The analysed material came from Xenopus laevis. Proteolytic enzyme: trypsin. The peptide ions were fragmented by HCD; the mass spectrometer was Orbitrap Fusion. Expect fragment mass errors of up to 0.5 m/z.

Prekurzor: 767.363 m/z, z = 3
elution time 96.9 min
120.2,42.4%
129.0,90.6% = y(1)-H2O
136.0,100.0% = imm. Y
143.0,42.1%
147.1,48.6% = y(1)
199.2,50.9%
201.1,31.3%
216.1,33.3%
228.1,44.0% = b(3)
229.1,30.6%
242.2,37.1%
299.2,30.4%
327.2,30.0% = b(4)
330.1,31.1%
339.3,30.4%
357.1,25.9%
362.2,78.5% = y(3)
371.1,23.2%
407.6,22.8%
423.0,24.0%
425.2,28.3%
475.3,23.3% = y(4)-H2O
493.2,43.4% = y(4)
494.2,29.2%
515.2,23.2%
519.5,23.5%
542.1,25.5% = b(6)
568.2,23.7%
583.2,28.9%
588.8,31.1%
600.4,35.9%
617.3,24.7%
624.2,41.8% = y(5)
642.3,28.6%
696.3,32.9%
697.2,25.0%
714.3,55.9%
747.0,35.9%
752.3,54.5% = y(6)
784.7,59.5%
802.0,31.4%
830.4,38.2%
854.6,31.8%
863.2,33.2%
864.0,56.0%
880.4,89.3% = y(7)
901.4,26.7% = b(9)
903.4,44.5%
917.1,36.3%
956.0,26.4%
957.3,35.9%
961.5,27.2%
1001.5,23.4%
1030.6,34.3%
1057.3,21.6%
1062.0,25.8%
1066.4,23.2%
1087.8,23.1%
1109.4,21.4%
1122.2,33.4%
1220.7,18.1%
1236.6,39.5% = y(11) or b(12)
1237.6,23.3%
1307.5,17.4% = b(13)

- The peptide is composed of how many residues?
  21 residues.

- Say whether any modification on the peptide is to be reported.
  No, none.

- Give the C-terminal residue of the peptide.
  K (lysine).

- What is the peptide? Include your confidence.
  AVGVSQLDMYGDALQQMMSQK
Confidence: firm